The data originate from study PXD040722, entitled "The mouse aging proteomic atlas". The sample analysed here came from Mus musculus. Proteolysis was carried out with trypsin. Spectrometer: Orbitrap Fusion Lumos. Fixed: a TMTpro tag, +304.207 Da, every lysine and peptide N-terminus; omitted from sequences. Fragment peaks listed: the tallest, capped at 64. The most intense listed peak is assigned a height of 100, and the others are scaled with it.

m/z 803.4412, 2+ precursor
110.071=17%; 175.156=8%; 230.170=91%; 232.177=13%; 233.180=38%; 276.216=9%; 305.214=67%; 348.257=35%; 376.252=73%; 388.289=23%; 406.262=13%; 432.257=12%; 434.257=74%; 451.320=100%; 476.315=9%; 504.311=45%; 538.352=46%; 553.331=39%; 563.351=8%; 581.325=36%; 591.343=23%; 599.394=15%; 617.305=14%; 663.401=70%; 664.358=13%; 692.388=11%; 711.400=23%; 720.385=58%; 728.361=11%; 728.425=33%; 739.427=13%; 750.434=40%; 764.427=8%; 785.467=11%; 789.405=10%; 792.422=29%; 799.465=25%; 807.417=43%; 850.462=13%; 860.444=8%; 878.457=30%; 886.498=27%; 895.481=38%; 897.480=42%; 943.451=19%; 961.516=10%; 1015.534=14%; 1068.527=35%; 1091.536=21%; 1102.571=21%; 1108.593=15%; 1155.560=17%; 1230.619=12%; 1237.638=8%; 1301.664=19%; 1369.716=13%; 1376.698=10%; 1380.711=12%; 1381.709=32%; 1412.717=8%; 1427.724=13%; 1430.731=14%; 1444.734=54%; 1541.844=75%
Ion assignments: 451.32 is y1; 538.35 is y2; 728.43 is y3; 799.47 is y4; 886.50 is y5; 1015.53 is y6; 1102.57 is y7; 1230.62 is y8; 376.25 is b1; 504.31 is b2; 591.34 is b3; 720.39 is b4; 807.42 is b5; 878.46 is b6; 1068.53 is b7; 1155.56 is b8; 711.40 is y3-17; 789.41 is b5-18; 860.44 is b6-18; 348.26 is a1; 476.32 is a2; 563.35 is a3; 692.39 is a4; 850.46 is a6; 305.21 is intact tag
Top hit: AQSESAW[Trp->Kynurenin]SK 0.90
Modifications: oxidation to kynurenine on W7 | Formula: C57[13C]14H114N14[15N]4O23 | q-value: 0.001